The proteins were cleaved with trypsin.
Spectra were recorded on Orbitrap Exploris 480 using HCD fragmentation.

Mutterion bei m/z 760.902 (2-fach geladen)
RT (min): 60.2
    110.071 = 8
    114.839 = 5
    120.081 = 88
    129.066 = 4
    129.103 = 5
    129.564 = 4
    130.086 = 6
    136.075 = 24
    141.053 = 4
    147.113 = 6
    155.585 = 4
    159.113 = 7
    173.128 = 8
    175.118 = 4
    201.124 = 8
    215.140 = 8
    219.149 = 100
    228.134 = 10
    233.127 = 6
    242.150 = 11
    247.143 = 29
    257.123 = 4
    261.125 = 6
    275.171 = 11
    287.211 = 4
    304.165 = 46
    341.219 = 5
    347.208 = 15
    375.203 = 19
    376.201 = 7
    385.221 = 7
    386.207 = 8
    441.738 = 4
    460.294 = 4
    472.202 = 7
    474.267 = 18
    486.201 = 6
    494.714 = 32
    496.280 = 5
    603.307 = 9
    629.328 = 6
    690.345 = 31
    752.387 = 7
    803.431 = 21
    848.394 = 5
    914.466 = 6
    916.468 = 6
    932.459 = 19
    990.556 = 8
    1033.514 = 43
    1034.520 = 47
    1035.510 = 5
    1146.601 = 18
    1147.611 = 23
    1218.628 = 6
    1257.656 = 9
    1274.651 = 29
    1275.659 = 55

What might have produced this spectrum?
1. FVGALTELSEAQQK | secure

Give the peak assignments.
{"147.11": "y1", "275.17": "y2", "474.27": "y4", "603.31": "y5", "690.35": "y6", "803.43": "y7", "932.46": "y8", "1033.51": "y9", "1146.60": "y10", "1274.65": "y12", "247.14": "b2", "304.17": "b3", "375.20": "b4", "129.10": "y1-H2O", "130.09": "y1-NH3", "385.22": "y3-H2O", "386.21": "y3-NH3", "914.47": "y8-H2O", "219.15": "a2", "347.21": "a4", "752.39": "parent-NH3++", "129.07": "int. GA", "173.13": "int. LS-CO", "201.12": "int. LS", "215.14": "int. LT", "228.13": "int. VGA", "242.15": "int. GAL", "257.12": "int. QQ", "341.22": "int. VGAL", "120.08": "Imm-F", "1034.52": "y9 isotope", "1147.61": "y10 isotope"}

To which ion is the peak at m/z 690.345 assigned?
Peak m/z 690.345 -> y6: the last 6 residues (SEAQQK), charge 1+.

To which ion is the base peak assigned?
The ion a2 accounts for m/z 219.149: the first 2 residues (FV), charge 1+, minus CO.

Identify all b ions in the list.
b2, b3 and b4.